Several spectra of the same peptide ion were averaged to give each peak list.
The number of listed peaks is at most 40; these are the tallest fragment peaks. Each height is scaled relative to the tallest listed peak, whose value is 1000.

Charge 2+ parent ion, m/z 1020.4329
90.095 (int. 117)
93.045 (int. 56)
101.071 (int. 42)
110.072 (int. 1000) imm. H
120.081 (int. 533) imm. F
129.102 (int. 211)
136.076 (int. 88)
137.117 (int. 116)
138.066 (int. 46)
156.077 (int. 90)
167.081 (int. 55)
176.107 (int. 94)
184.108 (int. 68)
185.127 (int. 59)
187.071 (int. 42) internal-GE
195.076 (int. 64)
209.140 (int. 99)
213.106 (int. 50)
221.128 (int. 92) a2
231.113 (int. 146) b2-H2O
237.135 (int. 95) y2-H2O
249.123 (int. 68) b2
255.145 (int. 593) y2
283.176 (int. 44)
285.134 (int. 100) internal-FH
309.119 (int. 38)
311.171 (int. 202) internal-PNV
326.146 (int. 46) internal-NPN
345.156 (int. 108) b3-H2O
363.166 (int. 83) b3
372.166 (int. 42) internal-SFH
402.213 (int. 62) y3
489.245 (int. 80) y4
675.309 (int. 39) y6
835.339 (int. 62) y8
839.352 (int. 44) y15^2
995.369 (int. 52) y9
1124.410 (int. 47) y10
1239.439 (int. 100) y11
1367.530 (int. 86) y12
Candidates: {"FTNPNVKDEC[+57.0215]GCGESFHV": "almost certain"}
Elemental formula: C86H126N24O30S2 | Calculated mass: 2038.8513 Da | Matched intensity: 74% | Source protein: Iron-binding protein IscA (iscA, P0AAC8) | Taxon: Escherichia coli

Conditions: The sample material stems from Escherichia coli. Fragmentation was carried out by HCD.